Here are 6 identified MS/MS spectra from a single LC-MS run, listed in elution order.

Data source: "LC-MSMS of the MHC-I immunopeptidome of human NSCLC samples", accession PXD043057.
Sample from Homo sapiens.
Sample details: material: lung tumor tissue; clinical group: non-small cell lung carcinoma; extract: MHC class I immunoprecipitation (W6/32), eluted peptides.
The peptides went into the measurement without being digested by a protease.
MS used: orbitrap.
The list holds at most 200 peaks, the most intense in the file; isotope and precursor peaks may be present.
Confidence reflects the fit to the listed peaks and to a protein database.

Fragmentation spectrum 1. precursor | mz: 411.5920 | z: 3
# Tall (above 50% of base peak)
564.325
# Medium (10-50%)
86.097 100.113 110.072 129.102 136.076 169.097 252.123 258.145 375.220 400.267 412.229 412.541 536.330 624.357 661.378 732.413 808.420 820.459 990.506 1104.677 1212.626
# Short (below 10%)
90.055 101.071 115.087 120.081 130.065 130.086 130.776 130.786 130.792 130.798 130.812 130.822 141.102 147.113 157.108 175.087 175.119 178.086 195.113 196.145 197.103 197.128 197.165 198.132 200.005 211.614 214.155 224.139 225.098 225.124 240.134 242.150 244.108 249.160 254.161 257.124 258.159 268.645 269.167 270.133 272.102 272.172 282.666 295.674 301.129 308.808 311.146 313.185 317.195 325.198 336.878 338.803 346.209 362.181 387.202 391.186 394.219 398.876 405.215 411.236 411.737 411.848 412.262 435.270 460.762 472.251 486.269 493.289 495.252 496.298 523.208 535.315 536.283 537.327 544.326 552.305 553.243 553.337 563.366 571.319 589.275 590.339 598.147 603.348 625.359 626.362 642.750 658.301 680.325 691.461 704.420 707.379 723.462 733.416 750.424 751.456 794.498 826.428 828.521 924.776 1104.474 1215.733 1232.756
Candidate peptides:
  KLYHKKIFR, 90%
Calculated mass: 1231.7553 Da
Bonds covered: 7 of 8
Order taken from the database: I7-F8
Marked peaks: {"86.097": "L/I immonium", "110.072": "H immonium", "120.081": "F immonium", "136.076": "Y immonium", "157.108": "y1-H2O", "175.119": "y1", "435.270": "y3", "496.298": "y7^2", "544.326": "y8-NH3^2", "563.366": "y4", "691.461": "y5", "828.521": "y6", "1104.677": "y8", "1232.756": "parent"}

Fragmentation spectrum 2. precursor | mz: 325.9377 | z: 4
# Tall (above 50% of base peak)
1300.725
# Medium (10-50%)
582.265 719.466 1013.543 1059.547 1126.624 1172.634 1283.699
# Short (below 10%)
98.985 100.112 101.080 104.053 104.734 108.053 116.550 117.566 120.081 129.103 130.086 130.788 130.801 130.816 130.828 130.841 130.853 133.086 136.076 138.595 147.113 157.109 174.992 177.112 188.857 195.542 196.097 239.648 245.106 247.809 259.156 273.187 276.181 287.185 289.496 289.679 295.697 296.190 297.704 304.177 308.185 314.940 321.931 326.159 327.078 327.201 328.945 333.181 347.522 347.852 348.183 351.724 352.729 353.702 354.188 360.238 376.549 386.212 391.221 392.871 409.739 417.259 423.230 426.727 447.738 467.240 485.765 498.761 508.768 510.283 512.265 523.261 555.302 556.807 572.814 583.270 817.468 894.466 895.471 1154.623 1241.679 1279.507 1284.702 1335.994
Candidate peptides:
  RFYDRRFLK, 99%
Calculated mass: 1299.7200 Da
Bonds covered: 7 of 8
Order taken from the database: none
Marked peaks: {"120.081": "F immonium", "129.103": "y1-H2O", "130.086": "y1-NH3", "136.076": "Y immonium", "147.113": "y1", "276.181": "a2", "304.177": "b2", "347.852": "b7^3", "348.183": "b7^3 iso1", "351.724": "y5-NH3^2", "360.238": "y5^2", "417.259": "int RFL", "447.738": "b6^2", "467.240": "b3", "512.265": "b7-H2O^2", "572.814": "y8^2", "582.265": "b4", "583.270": "b4 iso1", "719.466": "y5", "817.468": "y6-NH3", "894.466": "b6", "895.471": "b6 iso1", "1126.624": "y8-H2O", "1154.623": "b8", "1300.725": "parent"}

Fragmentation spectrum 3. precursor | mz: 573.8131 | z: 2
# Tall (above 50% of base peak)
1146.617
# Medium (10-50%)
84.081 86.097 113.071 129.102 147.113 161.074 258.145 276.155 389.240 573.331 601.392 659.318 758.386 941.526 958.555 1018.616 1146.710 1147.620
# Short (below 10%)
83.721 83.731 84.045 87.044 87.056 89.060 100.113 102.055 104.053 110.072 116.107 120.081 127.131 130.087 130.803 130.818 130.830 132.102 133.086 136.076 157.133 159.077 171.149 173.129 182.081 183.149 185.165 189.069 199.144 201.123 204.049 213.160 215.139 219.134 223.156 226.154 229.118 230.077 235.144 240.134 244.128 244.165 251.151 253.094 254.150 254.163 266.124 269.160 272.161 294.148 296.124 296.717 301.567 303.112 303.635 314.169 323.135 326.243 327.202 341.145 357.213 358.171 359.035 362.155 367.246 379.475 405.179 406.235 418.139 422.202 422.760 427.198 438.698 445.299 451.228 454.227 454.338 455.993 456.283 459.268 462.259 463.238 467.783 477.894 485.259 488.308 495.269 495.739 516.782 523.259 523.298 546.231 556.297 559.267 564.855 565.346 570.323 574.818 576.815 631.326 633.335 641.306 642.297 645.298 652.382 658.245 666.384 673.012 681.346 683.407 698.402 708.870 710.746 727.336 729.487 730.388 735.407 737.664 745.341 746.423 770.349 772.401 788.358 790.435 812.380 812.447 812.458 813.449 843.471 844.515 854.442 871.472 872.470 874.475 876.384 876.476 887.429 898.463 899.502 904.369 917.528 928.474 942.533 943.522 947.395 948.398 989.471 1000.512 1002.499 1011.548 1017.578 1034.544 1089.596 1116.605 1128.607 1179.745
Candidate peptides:
  GMNDKIVIEK, 99%
Calculated mass: 1145.6114 Da
Bonds covered: 9 of 9
Order taken from the database: none
Marked peaks: {"84.045": "E-H2O immonium", "84.081": "K-NH3 immonium", "86.097": "L/I immonium", "87.056": "N immonium", "102.055": "E immonium", "104.053": "M immonium", "129.102": "y1-H2O", "130.087": "y1-NH3", "147.113": "y1", "161.074": "a2", "185.165": "int IV-CO", "189.069": "b2", "213.160": "int IV", "230.077": "int ND", "244.128": "int DK", "258.145": "y2-H2O", "276.155": "y2", "303.112": "b3", "326.243": "int IVI", "357.213": "int DKI", "358.171": "int NDK", "389.240": "y3", "418.139": "b4", "422.760": "y7^2", "454.338": "int KIVI", "456.283": "int DKIV", "488.308": "y4", "546.231": "b5", "601.392": "y5", "631.326": "a6", "641.306": "b6-H2O", "642.297": "b6-NH3", "659.318": "b6", "729.487": "y6", "730.388": "a7", "758.386": "b7", "843.471": "a8", "844.515": "y7", "854.442": "b8-NH3", "871.472": "b8", "872.470": "b8 iso1", "941.526": "y8-NH3", "942.533": "y8-NH3 iso1", "958.555": "y8", "1000.512": "b9", "1089.596": "y9", "1146.617": "parent", "1147.620": "parent iso1"}

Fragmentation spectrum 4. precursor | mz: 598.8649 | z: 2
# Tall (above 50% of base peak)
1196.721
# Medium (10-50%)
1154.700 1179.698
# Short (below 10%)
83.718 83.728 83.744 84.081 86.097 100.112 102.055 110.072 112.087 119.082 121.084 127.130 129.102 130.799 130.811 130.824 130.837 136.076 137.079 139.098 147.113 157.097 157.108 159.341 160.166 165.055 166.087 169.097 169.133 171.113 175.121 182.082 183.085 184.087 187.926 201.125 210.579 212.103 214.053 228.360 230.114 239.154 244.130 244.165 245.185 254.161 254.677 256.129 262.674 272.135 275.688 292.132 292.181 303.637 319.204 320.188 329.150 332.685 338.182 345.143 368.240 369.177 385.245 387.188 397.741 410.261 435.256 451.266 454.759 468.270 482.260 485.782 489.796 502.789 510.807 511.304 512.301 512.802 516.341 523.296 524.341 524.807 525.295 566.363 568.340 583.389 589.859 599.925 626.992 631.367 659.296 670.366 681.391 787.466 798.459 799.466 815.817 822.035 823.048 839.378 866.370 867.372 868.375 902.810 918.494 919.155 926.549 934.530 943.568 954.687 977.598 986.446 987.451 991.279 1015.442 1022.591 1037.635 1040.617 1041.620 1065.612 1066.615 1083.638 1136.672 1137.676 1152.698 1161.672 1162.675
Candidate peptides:
  RPRRDIGTIL, 90%
Calculated mass: 1195.7149 Da
Bonds covered: 8 of 9
Order taken from the database: G7-T8
Marked peaks: {"86.097": "L/I immonium", "112.087": "R-NH3 immonium", "245.185": "y2", "254.161": "b2", "332.685": "b5-NH3^2", "385.245": "y4-H2O", "397.741": "b6^2", "410.261": "b3", "468.270": "b8-NH3^2", "512.301": "y9-NH3^2", "516.341": "y5", "524.807": "b9-NH3^2", "566.363": "b4", "589.859": "parent-H2O^2", "631.367": "y6", "681.391": "b5", "787.466": "y7", "926.549": "y8-NH3", "934.530": "b8-H2O", "943.568": "y8", "1022.591": "y9-H2O", "1037.635": "a9", "1040.617": "y9", "1041.620": "y9 iso1", "1065.612": "b9", "1066.615": "b9 iso1", "1196.721": "parent"}

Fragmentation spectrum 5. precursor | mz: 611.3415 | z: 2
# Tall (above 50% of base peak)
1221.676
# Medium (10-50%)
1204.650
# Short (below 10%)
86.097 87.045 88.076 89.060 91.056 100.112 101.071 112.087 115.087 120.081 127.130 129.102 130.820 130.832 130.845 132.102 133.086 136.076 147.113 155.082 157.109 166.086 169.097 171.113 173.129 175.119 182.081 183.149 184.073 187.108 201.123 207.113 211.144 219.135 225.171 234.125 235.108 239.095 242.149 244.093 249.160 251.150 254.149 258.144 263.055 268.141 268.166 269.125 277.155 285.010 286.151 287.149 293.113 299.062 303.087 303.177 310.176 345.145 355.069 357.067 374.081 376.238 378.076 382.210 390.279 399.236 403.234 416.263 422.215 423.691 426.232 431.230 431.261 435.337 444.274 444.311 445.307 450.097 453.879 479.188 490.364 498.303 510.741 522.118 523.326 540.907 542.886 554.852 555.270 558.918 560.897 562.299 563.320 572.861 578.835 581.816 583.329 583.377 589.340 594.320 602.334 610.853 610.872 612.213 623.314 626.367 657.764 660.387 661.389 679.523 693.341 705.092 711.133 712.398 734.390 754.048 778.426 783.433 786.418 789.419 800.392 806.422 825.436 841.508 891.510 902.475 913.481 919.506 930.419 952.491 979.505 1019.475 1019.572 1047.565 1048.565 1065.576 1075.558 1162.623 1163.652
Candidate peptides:
  RLYEMILQR, 90%
Calculated mass: 1220.6700 Da
Bonds covered: 7 of 8
Order taken from the database: Y3-E4
Marked peaks: {"86.097": "L/I immonium", "101.071": "Q immonium", "112.087": "R-NH3 immonium", "136.076": "Y immonium", "157.109": "y1-H2O", "175.119": "y1", "286.151": "y2-NH3", "303.177": "y2", "399.236": "y3-NH3", "416.263": "y3", "562.299": "b4", "602.334": "parent-H2O^2", "660.387": "y5", "661.389": "y5 iso1", "693.341": "b5", "778.426": "a6", "806.422": "b6", "891.510": "a7", "902.475": "b7-NH3", "919.506": "b7", "952.491": "y7", "1019.572": "a8", "1047.565": "b8", "1048.565": "b8 iso1", "1065.576": "y8", "1221.676": "parent"}

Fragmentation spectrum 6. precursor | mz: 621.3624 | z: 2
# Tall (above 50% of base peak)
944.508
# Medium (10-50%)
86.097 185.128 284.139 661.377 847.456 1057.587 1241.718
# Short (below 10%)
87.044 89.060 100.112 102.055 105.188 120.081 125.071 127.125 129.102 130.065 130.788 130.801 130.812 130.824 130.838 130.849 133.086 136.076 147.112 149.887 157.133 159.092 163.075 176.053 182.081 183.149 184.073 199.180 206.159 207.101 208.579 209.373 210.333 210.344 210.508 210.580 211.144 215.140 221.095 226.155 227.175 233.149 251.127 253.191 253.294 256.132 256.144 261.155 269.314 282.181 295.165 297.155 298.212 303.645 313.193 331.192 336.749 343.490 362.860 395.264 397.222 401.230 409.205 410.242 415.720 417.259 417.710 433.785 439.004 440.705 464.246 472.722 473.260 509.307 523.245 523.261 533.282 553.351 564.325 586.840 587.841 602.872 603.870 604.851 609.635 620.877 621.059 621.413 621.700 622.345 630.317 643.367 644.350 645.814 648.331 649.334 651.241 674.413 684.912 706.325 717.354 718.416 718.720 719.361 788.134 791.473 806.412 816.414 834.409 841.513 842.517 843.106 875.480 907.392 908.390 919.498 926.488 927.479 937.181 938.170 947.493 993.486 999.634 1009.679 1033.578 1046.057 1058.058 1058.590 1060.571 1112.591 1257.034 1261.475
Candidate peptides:
  ALLPWPFRNK, 99%
Calculated mass: 1240.7081 Da
Bonds covered: 8 of 9
Order taken from the database: A1-L2
Marked peaks: {"86.097": "L/I immonium", "120.081": "F immonium", "129.102": "y1-H2O", "147.112": "y1", "157.133": "a2", "159.092": "W immonium", "183.149": "int LP-CO", "185.128": "b2", "199.180": "int LL-CO", "211.144": "int LP", "227.175": "int LL", "256.144": "int PW-CO", "261.155": "y2", "284.139": "int PW", "298.212": "b3", "331.192": "y5^2", "395.264": "b4", "397.222": "int LPW", "401.230": "int PFR", "415.720": "y6-NH3^2", "417.259": "y3", "464.246": "y7-NH3^2", "564.325": "y4", "644.350": "y5-NH3", "661.377": "y5", "847.456": "y6", "927.479": "y7-NH3", "944.508": "y7", "1057.587": "y8", "1058.590": "y8 iso1", "1241.718": "parent"}